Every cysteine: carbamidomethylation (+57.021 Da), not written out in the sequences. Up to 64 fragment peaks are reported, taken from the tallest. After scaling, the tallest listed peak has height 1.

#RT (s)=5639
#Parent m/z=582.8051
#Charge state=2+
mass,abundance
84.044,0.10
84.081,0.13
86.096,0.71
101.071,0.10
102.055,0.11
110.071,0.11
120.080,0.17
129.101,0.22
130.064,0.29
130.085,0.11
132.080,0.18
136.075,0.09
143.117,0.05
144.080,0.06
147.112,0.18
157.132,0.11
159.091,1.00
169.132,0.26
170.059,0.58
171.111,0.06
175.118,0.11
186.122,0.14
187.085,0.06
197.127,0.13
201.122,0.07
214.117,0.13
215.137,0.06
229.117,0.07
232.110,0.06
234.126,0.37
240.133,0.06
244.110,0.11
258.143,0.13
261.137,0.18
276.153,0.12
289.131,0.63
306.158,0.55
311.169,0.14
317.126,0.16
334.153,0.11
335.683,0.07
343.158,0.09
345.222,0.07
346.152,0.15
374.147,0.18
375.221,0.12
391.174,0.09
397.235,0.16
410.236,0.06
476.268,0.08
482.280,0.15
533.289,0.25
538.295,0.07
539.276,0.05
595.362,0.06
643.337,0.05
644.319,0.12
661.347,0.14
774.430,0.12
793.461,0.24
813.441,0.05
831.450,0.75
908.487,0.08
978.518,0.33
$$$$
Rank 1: WFGLQGTVEK [99%]
Theoretical neutral mass: 1163.5975 Da; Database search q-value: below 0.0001; Species: Sparus aurata; Measured neutral mass: 1163.596 Da
Peak identities:
mz,ion
147.112,y1
276.153,y2
375.221,y3
476.268,y4
533.289,y5
661.347,y6
774.430,y7
831.450,y8
978.518,y9
334.153,b2
391.174,b3
129.101,y1-H2O
130.085,y1-NH3
258.143,y2-H2O
643.337,y6-H2O
644.319,y6-NH3
813.441,y8-H2O
306.158,a2
143.117,int(GL-CO)
171.111,int(GL)
201.122,int(TV)
229.117,int(VE)
84.044,Imm-E-H2O
84.081,Imm-K-NH3
86.096,Imm-L/I
101.071,Imm-Q
102.055,Imm-E
120.080,Imm-F
159.091,Imm-W

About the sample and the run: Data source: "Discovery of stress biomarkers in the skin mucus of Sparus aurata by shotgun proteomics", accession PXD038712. The sample derives from Sparus aurata. The sample: material: skin mucus; treatment: hypoxia. Digestion was done with trypsin. The mass spectrometer was Q Exactive.